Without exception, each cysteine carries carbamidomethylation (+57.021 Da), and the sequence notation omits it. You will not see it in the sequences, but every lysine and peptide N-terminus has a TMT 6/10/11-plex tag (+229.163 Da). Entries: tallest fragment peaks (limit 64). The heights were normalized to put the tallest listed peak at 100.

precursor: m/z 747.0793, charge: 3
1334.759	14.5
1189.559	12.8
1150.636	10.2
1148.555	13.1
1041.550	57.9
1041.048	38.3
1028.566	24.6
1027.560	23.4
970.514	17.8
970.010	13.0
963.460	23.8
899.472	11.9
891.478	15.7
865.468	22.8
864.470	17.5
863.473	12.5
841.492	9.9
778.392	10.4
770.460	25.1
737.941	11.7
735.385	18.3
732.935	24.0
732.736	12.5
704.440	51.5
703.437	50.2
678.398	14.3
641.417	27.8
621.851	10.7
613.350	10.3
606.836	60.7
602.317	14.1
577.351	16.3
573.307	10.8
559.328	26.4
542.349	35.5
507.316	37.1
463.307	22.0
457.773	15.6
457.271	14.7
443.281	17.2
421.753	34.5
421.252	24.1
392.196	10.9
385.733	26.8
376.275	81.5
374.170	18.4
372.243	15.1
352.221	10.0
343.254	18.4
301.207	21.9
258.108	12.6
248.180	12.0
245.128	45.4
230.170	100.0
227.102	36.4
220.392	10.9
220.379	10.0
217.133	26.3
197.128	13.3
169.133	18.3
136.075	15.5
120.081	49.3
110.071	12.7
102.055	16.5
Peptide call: unknown

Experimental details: Sample organism: Oceanidesulfovibrio marinus. Conditions of this sample: run type: fraction series; strain: CS1; material: cells. Protein digestion was performed with trypsin. Fragmentation was carried out by HCD, with Q Exactive Plus as the instrument.